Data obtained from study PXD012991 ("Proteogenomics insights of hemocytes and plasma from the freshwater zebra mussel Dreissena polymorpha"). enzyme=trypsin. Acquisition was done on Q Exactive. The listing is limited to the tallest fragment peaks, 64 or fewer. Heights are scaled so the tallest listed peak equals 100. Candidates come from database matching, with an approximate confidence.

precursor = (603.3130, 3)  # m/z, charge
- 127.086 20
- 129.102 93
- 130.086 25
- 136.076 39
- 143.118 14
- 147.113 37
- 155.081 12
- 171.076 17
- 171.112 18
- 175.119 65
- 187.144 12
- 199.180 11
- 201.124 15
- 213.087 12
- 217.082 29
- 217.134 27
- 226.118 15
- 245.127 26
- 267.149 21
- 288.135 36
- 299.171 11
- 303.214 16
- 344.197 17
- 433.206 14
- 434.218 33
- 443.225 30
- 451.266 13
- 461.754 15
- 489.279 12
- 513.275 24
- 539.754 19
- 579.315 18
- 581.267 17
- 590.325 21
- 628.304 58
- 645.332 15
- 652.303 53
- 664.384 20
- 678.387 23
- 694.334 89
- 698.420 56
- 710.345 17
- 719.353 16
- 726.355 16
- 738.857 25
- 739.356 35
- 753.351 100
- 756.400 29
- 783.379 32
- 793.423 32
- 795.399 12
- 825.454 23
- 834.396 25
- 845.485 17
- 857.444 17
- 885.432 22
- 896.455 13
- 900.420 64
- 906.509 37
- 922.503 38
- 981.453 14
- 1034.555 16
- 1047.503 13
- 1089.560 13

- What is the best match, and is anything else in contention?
  LRSILDFEDETGEKR 0.99

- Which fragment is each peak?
  - 175.119: y1+
- 303.214: y2+
- 489.279: y4+
- 590.325: y5+
- 834.396: y7+
- 726.355: y12++
- 698.420: b6+
- 845.485: b7+
- 1089.560: b9+
- 127.086: b2-NH3++
Probable co-eluting peptide: VAQLENVYIR [z=2] - b2+ 171.112, b3+ 299.171, y3+ 451.266, y6+ 793.423, y7+ 906.509